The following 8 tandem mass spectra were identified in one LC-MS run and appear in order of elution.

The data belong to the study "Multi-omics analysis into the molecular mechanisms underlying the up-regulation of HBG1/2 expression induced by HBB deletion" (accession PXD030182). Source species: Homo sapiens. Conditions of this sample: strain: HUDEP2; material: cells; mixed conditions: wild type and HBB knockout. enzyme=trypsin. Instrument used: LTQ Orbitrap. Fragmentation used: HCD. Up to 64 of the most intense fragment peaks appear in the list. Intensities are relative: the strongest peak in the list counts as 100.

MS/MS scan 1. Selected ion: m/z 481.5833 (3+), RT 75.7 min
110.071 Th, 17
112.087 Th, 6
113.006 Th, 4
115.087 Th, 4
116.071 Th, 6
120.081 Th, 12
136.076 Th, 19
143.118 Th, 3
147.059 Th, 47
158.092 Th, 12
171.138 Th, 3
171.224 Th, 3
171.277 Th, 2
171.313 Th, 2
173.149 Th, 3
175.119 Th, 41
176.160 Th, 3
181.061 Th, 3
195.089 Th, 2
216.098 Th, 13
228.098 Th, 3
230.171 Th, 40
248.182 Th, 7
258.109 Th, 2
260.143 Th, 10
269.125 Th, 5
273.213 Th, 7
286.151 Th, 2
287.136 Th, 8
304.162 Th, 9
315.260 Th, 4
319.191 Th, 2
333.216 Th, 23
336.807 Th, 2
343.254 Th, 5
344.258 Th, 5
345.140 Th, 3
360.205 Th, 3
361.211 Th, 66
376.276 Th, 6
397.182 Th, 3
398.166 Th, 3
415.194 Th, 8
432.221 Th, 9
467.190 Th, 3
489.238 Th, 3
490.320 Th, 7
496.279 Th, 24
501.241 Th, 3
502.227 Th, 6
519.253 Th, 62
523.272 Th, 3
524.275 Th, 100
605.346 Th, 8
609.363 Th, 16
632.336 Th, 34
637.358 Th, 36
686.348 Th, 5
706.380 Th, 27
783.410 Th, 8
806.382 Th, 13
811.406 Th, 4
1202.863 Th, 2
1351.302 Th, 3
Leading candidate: [+229.1629]-MYLC[+71.0371]LSQER - 0.90
Identified fragments: 112.09 (imm(R-NH3)); 136.08 (imm(Y)); 158.09 (y(1)-NH3); 175.12 (y(1)); 216.10 (int(SQ)); 230.17 (whole tag); 258.11 (int(QE)); 286.15 (y(2)-H2O); 287.14 (y(2)-NH3); 304.16 (y(2)); 333.22 (a(1)); 345.14 (int(SQE)); 361.21 (b(1)); 415.19 (y(3)-NH3); 432.22 (y(3)); 496.28 (a(2)); 501.24 (y(4)-H2O); 502.23 (y(4)-NH3); 519.25 (y(4)); 524.28 (b(2)); 609.36 (a(3)); 632.34 (y(5)); 637.36 (b(3)); 783.41 (a(4)); 806.38 (y(6)); 811.41 (b(4))

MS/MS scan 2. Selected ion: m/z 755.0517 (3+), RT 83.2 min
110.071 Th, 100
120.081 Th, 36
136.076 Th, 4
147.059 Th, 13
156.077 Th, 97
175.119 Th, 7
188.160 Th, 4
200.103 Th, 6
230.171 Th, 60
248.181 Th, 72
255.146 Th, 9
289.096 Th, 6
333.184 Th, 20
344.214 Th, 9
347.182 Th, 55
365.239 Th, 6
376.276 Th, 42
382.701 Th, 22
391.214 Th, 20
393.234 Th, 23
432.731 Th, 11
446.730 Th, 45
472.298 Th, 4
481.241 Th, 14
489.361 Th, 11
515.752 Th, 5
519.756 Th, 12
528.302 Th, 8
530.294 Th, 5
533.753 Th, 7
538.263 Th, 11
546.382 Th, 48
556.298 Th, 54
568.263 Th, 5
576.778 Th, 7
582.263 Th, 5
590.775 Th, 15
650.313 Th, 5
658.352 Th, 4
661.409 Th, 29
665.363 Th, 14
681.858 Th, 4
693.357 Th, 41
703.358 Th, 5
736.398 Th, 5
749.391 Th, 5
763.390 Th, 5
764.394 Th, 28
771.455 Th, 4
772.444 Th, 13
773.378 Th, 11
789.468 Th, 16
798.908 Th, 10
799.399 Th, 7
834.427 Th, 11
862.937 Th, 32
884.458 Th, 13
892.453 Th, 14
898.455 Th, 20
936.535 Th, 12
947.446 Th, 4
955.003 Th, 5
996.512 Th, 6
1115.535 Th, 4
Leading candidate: [+229.1629]-YYHAQC[+71.0371]NFFQDGLK[+229.1629] - 0.90
Identified fragments: 110.07 (imm(H)); 120.08 (imm(F)); 136.08 (imm(Y)); 200.10 (int(AQ)); 230.17 (whole tag); 289.10 (int(C[+71.0371]N)); 347.18 (b(3)^2); 365.24 (a(1)); 376.28 (y(1)); 382.70 (b(4)^2); 393.23 (b(1)); 446.73 (b(5)^2); 489.36 (y(2)); 528.30 (a(2)); 533.75 (b(6)^2); 546.38 (y(3)); 556.30 (b(2)); 582.26 (b(7)-NH3^2); 590.78 (b(7)^2); 661.41 (y(4)); 665.36 (a(3)); 693.36 (b(3)); 736.40 (a(4)); 764.39 (b(4)); 771.46 (y(5)-H2O); 772.44 (y(5)-NH3); 789.47 (y(5)); 892.45 (b(5)); 936.54 (y(6))

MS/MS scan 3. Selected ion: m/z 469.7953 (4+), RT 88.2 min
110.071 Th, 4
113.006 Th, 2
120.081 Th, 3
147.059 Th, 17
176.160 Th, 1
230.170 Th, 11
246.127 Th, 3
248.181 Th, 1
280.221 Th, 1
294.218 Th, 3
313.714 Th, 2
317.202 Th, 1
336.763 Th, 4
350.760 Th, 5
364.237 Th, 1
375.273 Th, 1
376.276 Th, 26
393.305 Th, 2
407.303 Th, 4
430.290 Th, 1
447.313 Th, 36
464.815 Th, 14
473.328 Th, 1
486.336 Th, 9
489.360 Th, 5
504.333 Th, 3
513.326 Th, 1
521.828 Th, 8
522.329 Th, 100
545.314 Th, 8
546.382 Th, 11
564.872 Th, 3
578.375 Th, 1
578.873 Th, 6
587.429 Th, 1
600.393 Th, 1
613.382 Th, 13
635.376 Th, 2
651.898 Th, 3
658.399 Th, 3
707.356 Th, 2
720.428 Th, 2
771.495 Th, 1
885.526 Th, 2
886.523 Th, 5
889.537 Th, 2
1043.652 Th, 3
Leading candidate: [+229.1629]-K[+229.1629]ILDDIC[+71.0371]VAK[+229.1629] - 0.90
Identified fragments: 230.17 (whole tag); 294.22 (b(1)^2); 350.76 (b(2)^2); 376.28 (y(1)); 407.30 (b(3)^2); 430.29 (y(2)-NH3); 447.31 (y(2)); 464.82 (b(4)^2); 513.33 (b(5)-H2O^2); 522.33 (b(5)^2); 546.38 (y(3)); 578.87 (b(6)^2); 587.43 (b(1)); 720.43 (y(4)); 1043.65 (b(5))

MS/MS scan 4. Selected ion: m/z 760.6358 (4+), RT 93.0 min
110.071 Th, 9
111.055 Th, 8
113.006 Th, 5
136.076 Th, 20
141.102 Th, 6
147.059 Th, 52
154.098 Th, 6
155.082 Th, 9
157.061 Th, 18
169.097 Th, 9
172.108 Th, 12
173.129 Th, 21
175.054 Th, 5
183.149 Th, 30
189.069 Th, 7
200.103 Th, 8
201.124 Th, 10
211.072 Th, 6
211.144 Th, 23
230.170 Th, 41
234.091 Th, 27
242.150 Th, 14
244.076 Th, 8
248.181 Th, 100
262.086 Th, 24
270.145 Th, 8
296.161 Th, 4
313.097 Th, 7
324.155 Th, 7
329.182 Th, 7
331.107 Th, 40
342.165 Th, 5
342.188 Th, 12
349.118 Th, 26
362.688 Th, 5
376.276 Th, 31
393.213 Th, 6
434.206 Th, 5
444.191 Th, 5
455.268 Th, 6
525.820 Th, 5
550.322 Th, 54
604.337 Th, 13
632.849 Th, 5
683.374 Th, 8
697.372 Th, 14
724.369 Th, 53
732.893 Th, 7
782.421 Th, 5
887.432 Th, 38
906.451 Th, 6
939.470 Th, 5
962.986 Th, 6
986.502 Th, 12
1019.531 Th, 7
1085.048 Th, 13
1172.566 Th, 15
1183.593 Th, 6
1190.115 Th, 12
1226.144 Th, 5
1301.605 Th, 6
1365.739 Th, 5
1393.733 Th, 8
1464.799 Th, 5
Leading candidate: [+229.1629]-C[+71.0371]SSLQAPIMLLSGHEGEVYC[+71.0371]C[+71.0371]K[+229.1629] - 0.90
Identified fragments: 110.07 (imm(H)); 136.08 (imm(Y)); 230.17 (whole tag); 329.18 (int(SLQ)); 342.19 (int(PIM)); 362.69 (y(3)^2); 376.28 (y(1)); 455.27 (int(PIML)); 550.32 (y(2)); 724.37 (y(3)); 887.43 (y(4)); 986.50 (y(5)); 1172.57 (y(7)); 1301.61 (y(8))

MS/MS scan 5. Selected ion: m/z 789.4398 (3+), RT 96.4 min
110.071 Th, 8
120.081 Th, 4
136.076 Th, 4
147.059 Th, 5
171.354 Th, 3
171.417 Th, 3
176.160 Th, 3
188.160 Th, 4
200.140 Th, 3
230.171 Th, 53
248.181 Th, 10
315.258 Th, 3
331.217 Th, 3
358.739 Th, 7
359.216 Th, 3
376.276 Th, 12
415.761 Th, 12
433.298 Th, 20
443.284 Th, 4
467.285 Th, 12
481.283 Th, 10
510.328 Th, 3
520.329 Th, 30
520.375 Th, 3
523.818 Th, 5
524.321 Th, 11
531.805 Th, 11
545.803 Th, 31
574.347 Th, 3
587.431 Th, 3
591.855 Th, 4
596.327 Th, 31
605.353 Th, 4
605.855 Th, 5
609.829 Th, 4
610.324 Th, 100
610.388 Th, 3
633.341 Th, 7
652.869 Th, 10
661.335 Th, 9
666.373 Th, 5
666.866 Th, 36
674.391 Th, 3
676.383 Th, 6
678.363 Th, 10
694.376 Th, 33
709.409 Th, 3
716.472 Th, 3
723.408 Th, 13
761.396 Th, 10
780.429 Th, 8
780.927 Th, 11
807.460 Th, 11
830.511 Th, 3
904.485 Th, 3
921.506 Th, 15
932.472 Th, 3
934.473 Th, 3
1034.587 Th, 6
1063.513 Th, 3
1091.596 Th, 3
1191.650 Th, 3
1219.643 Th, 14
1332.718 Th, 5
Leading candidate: [+229.1629]-K[+229.1629]ENMEELLNLC[+71.0371]SGK[+229.1629] - 0.90
Identified fragments: 230.17 (whole tag); 358.74 (b(2)^2); 376.28 (y(1)); 415.76 (b(3)^2); 433.30 (y(2)); 481.28 (b(4)^2); 520.33 (y(3)); 545.80 (b(5)^2); 587.43 (b(1)); 610.32 (b(6)^2); 666.87 (b(7)^2); 694.38 (y(4)); 716.47 (b(2)); 723.41 (b(8)^2); 780.43 (b(9)^2); 780.93 (b(9)^2+i); 807.46 (y(5)); 830.51 (b(3)); 904.49 (y(6)-NH3); 921.51 (y(6)); 1034.59 (y(7)); 1191.65 (a(6)); 1219.64 (b(6)); 1332.72 (b(7))

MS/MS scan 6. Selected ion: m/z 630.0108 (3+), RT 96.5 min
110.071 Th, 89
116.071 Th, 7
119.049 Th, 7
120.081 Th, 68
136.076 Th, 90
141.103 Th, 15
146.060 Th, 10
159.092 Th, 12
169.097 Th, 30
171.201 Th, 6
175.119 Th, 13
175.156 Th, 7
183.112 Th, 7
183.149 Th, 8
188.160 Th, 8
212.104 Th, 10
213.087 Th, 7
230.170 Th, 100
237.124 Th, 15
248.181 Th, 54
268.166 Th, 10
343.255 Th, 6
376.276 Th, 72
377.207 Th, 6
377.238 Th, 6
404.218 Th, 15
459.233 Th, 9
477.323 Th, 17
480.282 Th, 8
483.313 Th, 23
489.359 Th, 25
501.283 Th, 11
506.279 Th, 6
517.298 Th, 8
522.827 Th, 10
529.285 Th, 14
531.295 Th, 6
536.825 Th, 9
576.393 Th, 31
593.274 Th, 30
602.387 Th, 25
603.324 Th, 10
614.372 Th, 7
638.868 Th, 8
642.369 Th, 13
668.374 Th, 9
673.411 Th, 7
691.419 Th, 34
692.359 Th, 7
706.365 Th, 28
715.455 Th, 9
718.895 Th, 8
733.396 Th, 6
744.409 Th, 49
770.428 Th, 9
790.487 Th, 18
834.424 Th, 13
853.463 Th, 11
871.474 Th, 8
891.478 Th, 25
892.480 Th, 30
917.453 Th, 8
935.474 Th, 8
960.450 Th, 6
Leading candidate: [+229.1629]-M[+15.9949]SELQTYVDSLK[+229.1629] - 0.99
Identified fragments: 136.08 (imm(Y)); 230.17 (whole tag); 376.28 (y(1)); 377.21 (b(1)); 489.36 (y(2)); 529.29 (b(3)-CH4SO); 576.39 (y(3)); 642.37 (b(4)-CH4SO); 673.41 (y(4)-H2O); 691.42 (y(4)); 706.37 (b(4)); 770.43 (b(5)-CH4SO); 790.49 (y(5)); 834.42 (b(5)); 871.47 (b(6)-CH4SO); 917.45 (b(6)-H2O); 935.47 (b(6))

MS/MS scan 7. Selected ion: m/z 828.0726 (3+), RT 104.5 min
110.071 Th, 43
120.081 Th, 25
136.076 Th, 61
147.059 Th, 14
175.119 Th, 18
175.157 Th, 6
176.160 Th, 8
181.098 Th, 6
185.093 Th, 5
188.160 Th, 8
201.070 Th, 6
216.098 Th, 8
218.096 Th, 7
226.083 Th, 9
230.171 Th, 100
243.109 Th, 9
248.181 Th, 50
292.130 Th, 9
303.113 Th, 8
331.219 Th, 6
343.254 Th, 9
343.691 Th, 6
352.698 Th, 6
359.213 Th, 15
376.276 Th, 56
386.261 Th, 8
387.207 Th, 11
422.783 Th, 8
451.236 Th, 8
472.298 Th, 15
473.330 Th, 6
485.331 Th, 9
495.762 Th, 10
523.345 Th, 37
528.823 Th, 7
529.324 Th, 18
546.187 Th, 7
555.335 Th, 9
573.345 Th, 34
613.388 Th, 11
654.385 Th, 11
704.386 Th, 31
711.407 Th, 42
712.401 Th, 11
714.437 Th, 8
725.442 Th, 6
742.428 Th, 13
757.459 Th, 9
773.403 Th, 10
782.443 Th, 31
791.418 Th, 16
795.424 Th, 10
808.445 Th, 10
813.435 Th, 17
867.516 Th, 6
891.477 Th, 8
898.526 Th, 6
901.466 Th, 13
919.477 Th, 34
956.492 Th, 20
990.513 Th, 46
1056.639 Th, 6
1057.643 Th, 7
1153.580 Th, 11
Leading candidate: [+229.1629]-EITMSQAYQNMC[+71.0371]AGMFK[+229.1629] - 0.90
Identified fragments: 120.08 (imm(F)); 136.08 (imm(Y)); 216.10 (int(SQ)); 230.17 (whole tag); 243.11 (int(QN)); 292.13 (int(YQ)); 303.11 (int(C[+71.0371]AG)); 331.22 (a(1)); 359.21 (b(1)); 376.28 (y(1)); 472.30 (b(2)); 523.35 (y(2)); 555.34 (b(3)-H2O); 573.35 (b(3)); 654.39 (y(3)); 704.39 (b(4)); 711.41 (y(4)); 773.40 (b(5)-H2O); 782.44 (y(5)); 791.42 (b(5)); 891.48 (a(6)); 901.47 (b(6)-H2O); 919.48 (b(6)); 956.49 (y(6)); 990.51 (b(7)); 1153.58 (b(8))

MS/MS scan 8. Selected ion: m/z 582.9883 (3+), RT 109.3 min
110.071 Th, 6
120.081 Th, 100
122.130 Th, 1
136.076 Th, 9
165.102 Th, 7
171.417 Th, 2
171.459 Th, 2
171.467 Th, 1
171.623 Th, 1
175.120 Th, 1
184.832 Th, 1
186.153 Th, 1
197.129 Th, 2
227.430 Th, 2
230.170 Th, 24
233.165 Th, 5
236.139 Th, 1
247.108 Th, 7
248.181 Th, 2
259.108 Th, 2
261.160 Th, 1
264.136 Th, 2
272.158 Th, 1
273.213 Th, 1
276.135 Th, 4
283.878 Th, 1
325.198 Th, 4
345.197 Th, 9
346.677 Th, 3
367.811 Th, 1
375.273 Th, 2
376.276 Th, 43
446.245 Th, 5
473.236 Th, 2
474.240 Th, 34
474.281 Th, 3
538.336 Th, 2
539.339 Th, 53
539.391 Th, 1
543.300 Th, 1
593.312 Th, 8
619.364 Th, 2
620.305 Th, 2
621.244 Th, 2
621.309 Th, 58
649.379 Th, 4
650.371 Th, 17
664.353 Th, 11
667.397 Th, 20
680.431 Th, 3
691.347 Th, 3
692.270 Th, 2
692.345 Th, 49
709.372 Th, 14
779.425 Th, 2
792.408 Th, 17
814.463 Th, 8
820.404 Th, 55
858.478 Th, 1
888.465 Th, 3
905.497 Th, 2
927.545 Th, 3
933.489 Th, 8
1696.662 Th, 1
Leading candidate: [+229.1629]-DEFAQLFQYK[+229.1629] - 0.99
Identified fragments: 120.08 (imm(F)); 136.08 (imm(Y)); 230.17 (whole tag); 233.17 (int(LF-CO)); 261.16 (int(LF)); 276.14 (int(FQ)); 345.20 (b(1)); 376.28 (y(1)); 446.25 (a(2)); 474.24 (b(2)); 539.34 (y(2)); 593.31 (a(3)); 621.31 (b(3)); 650.37 (y(3)-NH3); 664.35 (a(4)); 667.40 (y(3)); 692.35 (b(4)); 792.41 (a(5)); 814.46 (y(4)); 820.40 (b(5)); 905.50 (a(6)); 927.55 (y(5)); 933.49 (b(6))